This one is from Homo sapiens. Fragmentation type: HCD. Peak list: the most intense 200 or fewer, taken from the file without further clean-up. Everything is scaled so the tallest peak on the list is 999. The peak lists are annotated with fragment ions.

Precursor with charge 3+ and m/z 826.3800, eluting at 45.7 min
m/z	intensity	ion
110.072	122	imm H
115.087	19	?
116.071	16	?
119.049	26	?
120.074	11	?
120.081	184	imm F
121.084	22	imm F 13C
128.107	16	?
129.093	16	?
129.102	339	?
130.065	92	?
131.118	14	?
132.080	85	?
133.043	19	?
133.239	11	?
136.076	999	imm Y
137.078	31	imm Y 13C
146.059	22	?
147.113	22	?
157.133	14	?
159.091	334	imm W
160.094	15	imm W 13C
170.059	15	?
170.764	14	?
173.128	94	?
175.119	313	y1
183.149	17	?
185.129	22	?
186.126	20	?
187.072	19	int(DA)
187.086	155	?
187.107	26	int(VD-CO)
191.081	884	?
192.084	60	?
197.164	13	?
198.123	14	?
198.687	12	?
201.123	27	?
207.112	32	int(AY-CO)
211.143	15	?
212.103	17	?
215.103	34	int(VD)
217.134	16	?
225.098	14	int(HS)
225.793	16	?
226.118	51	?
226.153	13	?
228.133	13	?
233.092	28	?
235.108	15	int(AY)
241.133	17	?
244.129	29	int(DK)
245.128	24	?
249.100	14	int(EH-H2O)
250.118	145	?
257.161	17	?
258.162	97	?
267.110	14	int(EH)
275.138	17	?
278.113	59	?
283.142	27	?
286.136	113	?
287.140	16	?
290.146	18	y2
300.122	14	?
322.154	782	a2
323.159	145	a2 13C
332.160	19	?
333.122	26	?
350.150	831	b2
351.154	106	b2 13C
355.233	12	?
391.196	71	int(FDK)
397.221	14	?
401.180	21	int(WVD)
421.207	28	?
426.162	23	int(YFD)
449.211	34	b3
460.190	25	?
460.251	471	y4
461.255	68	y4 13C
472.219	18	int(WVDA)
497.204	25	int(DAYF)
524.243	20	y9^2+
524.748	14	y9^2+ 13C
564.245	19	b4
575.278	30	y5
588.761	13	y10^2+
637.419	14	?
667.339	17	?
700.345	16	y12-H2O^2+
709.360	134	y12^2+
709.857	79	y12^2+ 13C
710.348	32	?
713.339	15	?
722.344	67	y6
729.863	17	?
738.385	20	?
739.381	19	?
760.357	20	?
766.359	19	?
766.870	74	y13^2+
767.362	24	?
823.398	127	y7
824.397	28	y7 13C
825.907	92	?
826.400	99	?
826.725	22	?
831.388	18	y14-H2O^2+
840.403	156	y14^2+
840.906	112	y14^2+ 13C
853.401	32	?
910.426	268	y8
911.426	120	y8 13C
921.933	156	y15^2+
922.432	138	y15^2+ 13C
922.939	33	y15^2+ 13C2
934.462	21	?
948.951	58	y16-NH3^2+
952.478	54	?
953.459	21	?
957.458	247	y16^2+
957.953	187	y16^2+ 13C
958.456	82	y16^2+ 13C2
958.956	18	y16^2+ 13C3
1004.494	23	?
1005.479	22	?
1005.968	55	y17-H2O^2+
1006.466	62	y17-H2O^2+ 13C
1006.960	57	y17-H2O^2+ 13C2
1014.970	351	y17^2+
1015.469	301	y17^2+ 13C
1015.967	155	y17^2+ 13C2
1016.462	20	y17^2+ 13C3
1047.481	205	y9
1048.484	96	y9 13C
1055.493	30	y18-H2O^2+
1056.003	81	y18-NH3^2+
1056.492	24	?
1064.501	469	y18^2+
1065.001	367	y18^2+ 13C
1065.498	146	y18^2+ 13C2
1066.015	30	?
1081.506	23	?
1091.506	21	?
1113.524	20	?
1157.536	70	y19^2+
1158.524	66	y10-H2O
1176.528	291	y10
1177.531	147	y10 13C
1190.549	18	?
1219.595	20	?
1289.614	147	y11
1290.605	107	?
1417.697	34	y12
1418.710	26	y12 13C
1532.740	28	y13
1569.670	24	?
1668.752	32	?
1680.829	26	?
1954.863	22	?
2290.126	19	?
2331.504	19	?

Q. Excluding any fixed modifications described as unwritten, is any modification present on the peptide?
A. No, none.

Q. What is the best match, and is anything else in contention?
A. YWVDAYFDKIEHSTFDGLDR - 0.90

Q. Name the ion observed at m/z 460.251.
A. m/z: 460.251 | Ion: y4 | Description: the last 4 residues (GLDR), charge 1+

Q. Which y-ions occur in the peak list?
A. y1, y2, y4, y5, y6, y7, y8, y9, y10, y11, y12, y13, y14, y15, y16, y17, y18 and y19.

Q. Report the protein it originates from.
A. Low-density lipoprotein receptor-related protein 2 (LRP2, P98164), residues 885 to 904.

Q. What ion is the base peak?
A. The ion imm Y accounts for m/z 136.076: the immonium ion of tyrosine.